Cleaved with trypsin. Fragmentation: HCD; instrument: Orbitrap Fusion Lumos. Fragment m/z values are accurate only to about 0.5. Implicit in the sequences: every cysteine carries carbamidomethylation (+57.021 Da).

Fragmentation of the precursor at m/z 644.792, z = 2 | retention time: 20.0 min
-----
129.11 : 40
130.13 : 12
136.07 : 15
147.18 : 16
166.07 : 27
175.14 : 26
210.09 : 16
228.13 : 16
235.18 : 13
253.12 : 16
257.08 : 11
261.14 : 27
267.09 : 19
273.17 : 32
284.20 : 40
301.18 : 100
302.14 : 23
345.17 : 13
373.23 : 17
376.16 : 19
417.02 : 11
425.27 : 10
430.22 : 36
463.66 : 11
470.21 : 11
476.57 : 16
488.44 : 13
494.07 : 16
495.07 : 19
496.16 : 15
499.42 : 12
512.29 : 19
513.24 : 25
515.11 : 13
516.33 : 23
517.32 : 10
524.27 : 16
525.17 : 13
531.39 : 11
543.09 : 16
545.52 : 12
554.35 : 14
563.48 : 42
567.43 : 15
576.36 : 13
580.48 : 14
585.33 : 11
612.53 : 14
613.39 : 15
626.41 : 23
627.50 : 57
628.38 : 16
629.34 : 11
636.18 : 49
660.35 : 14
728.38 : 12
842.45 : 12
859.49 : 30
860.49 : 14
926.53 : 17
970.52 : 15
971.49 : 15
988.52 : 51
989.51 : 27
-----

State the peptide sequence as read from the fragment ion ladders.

In neutral form, the 2+ precursor at m/z 644.792 has a mass of 1287.569 Da.

For the y series, read from the C-terminus and start from water plus a proton (19.018):
y1 147.18: +128.16 = K/Q
y2 261.14: +113.96 = N
y3 376.16: +115.02 = D
y4 513.24: +137.08 = H
y5 660.35: +147.11 = F
y7 859.49: +199.14 = perhaps A + K/Q (order unknown)
y8 988.52: +129.03 = E
Subtracting the last y ion from MH+: 300.06 = perhaps H + Y, or N + W (order unknown)

b series, read from the N-terminus, starting from a proton (1.007):
b2 301.18: +300.17 = perhaps H + Y, or N + W (order unknown)
b3 430.22: +129.04 = E

Putting the steps together: (300.17 Da)E(199.14 Da)FHDN(K/Q). This is not a full sequence.

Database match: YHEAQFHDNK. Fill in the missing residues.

300.17 Da is YH, whose residues add up to 300.122.
199.14 Da is AQ, whose residues add up to 199.096.
The peptide's calculated mass is 1287.563 Da.

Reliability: near certain
Peak identities: 301.18 = b2, 988.52 = y8, 636.18 = parent-18(2+), 563.48 = y9(2+), 129.11 = y1-18, 430.22 = b3, 273.17 = a2, 859.49 = y7, 261.14 = y2, 989.51 = y8 iso1, 513.24 = y4, 376.16 = y3, 147.18 = y1, 971.49 = y8-17, 970.52 = y8-18, 660.35 = y5, 860.49 = y7 iso1, 842.45 = y7-17